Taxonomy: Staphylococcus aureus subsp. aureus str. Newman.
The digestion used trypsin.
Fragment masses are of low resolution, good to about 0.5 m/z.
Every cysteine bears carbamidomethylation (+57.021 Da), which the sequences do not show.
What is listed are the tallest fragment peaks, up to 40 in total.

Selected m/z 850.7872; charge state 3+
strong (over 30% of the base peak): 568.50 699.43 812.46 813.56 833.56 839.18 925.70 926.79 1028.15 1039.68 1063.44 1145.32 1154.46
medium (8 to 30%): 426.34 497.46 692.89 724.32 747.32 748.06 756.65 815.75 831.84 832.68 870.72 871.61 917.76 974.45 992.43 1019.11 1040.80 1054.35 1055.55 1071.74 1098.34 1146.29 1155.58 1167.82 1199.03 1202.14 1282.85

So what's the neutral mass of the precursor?
2549.340 Da = 3 × (m/z − 1.00728).

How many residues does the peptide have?
Its length is 25 residues.

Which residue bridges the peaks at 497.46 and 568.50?
Peak-to-peak difference 71.04; matches alanine (A), residue mass 71.04.

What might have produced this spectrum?
* GTSIHLDFPSVGATQNIIMAASLAK[Label:13C(6)15N(2)] | high, 99%

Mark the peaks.
426.34: y4
497.46: y5
568.50: y6
699.43: y7
812.46: y8
925.70: y9
1039.68: y10
1167.82: y11
724.32: b7
871.61: b8
1055.55: b10
1282.85: b13
756.65: b15(2+)
992.43: b19(2+)
1063.44: b21(2+)
1199.03: b24(2+)
917.76: b18-H2O(2+)
1054.35: b21-H2O(2+)
1154.46: b11 or b23-H2O(2+)
1040.80: y10 13C

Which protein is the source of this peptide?
UDP-N-acetylglucosamine 1-carboxyvinyltransferase 1 (murA1, Q931H5), residues 157 to 181.

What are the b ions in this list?
b7, b8, b10, b13, b15, b19, b21 and b24.

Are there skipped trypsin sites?
None were missed.